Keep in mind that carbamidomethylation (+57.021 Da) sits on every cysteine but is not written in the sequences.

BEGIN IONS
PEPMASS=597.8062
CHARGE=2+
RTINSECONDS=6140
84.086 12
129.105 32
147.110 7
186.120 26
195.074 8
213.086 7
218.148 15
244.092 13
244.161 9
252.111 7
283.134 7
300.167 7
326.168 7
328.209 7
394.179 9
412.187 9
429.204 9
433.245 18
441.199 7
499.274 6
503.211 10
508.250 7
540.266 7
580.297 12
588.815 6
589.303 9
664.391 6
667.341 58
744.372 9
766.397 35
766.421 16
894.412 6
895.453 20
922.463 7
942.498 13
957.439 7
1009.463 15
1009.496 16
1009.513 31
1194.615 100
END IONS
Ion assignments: y1 = 147.110, y2 = 218.148, y4 = 433.245, y6 = 667.341, y7 = 766.421, y8 = 895.453, y9 = 1009.496, b3 = 300.167, b4 = 429.204, b4-17 = 412.187, b7-18 = 744.372, prec-18^2+ = 588.815, prec-17^2+ = 589.303, prec = 1194.615
Peptide matches:
* GKNEVSFSQAK (0.99)
Backbone bonds with an ion: 7 of 10
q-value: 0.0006

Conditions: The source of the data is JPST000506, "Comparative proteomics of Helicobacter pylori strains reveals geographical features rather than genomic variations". Experimental condition: organism: Helicobacter pylori. Protein digestion was performed with trypsin.